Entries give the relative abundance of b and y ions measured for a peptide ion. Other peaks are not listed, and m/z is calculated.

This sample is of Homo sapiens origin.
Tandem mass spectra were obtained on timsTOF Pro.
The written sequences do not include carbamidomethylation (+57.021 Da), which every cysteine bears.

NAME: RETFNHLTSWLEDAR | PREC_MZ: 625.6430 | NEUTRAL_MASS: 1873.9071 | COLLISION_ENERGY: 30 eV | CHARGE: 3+
#,mz,Height,assignment
1,246.156,81,y2
2,361.183,26,y3
3,387.199,22,b3
4,393.188,83,b6^2+
5,449.730,92,b7^2+
6,489.238,27,y8^2+
7,490.226,36,y4
8,500.254,48,b8^2+
9,534.267,43,b4
10,543.770,100,b9^2+
11,603.310,39,y5
12,614.309,50,y10^2+
13,636.810,48,b10^2+
14,648.310,75,b5
15,757.873,34,b12^2+
16,785.369,53,b6
17,789.389,32,y6
18,815.386,33,b13^2+
19,876.421,65,y7
20,898.453,29,b7
21,977.469,57,y8
22,999.501,37,b8
23,1090.553,57,y9

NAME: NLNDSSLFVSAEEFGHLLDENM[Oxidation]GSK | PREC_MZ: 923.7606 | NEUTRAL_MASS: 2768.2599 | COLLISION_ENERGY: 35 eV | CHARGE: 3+
#,mz,Height,assignment
1,228.134,98,b2
2,438.202,53,y4
3,457.204,82,b4
4,544.236,61,b5
5,552.245,36,y5
6,631.268,47,b6
7,681.287,41,y6
8,682.319,33,y12^2+
9,744.352,74,b7
10,796.314,68,y7
11,811.362,74,y14^2+
12,846.880,38,y15^2+
13,874.400,36,b16^2+
14,890.396,83,y16^2+
15,891.421,50,b8
16,909.398,21,y8
17,939.931,41,y17^2+
18,990.489,8,b9
19,1013.465,95,y18^2+
20,1022.482,58,y9
21,1044.997,50,b19^2+
22,1070.007,36,y19^2+
23,1077.521,41,b10
24,1113.523,8,y20^2+
25,1157.039,51,y21^2+
26,1159.541,55,y10
27,1214.552,37,y22^2+
28,1216.563,56,y11
29,1240.058,9,b22^2+
30,1271.574,100,y23^2+
31,1363.631,34,y12

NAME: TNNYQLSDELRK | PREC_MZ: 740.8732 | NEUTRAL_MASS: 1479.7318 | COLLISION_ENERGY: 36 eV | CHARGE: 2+
#,mz,Height,assignment
1,216.098,100,b2
2,330.141,33,b3
3,416.298,74,y3
4,493.204,40,b4
5,545.341,87,y4
6,734.347,57,b6
7,747.400,50,y6
8,988.542,44,y8
9,1265.648,26,y10

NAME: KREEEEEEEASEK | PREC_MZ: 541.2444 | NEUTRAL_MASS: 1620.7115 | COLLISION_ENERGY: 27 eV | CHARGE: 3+
#,mz,Height,assignment
1,285.203,34,b2
2,336.669,66,b5^2+
3,363.187,22,y3
4,401.190,61,b6^2+
5,414.246,44,b3
6,434.225,76,y4
7,465.712,30,b7^2+
8,530.233,100,b8^2+
9,543.289,94,b4
10,563.267,83,y5
11,594.754,78,b9^2+
12,630.273,39,b10^2+
13,672.331,65,b5
14,692.310,53,y6
15,747.316,18,y12^2+
16,801.374,34,b6
17,821.352,59,y7
18,930.416,36,b7
19,950.395,9,y8

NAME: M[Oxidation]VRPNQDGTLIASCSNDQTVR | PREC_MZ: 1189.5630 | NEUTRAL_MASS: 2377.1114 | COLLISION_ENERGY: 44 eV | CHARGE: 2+
#,mz,Height,assignment
1,503.294,100,y4
2,618.321,69,y5
3,819.396,52,y7
4,857.393,14,b7
5,1066.458,22,y9

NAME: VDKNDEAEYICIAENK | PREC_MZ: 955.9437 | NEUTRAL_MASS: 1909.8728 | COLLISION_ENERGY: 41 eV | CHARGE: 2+
#,mz,Height,assignment
1,343.198,42,b3
2,390.198,56,y3
3,457.241,61,b4
4,461.235,50,y4
5,572.267,100,b5
6,574.320,24,y5
7,701.310,37,b6
8,734.350,63,y6
9,772.347,50,b7
10,847.434,38,y7
11,901.390,36,b8
12,1010.498,43,y8
13,1064.453,10,b9
14,1139.540,43,y9
15,1177.537,63,b10
16,1210.577,10,y10
17,1450.652,10,b12
18,1521.689,24,b13

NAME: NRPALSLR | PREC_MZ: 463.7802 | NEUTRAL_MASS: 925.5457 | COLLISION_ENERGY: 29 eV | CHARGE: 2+
#,mz,Height,assignment
1,271.151,30,b2
2,375.235,23,y3
3,439.241,20,b4
4,488.319,19,y4
5,552.325,27,b5
6,559.356,72,y5
7,639.357,51,b6
8,656.409,100,y6
9,752.441,22,b7

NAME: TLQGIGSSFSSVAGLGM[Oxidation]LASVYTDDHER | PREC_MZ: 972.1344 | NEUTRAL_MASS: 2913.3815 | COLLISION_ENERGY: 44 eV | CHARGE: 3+
#,mz,Height,assignment
1,304.162,89,y2
2,400.219,100,b4
3,441.220,27,y3
4,468.196,91,y7^2+
5,556.247,88,y4
6,657.357,77,b7
7,671.274,13,y5
8,772.322,27,y6
9,935.385,59,y7
10,968.957,29,y18^2+
11,1034.454,56,y8
12,1086.007,55,y20^2+
13,1121.486,54,y9
14,1129.523,27,y21^2+
15,1173.039,59,y22^2+
16,1192.523,27,y10
17,1201.550,98,y23^2+
18,1286.603,27,y25^2+
19,1292.648,30,b14
20,1350.632,80,y26^2+
21,1509.664,16,y13

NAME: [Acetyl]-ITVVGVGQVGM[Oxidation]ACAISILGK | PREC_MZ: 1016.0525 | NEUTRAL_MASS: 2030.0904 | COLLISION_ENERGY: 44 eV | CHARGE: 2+
#,mz,Height,assignment
1,257.150,60,b2
2,317.218,100,y3
3,356.218,32,b3
4,430.302,14,y4
5,455.286,75,b4
6,512.308,69,b5
7,517.334,43,y5
8,611.376,61,b6
9,630.419,33,y6
10,668.398,33,b7
11,701.456,19,y7
12,796.456,17,b8
13,861.486,22,y8
14,895.525,50,b9
15,932.523,6,y9
16,952.546,22,b10
17,1079.559,4,y10
18,1099.582,5,b11
19,1136.580,32,y11
20,1170.619,31,b12
21,1235.649,20,y12
22,1330.649,27,b13
23,1363.707,25,y13
24,1401.687,9,b14
25,1420.729,4,y14
26,1519.797,25,y15
27,1576.819,24,y16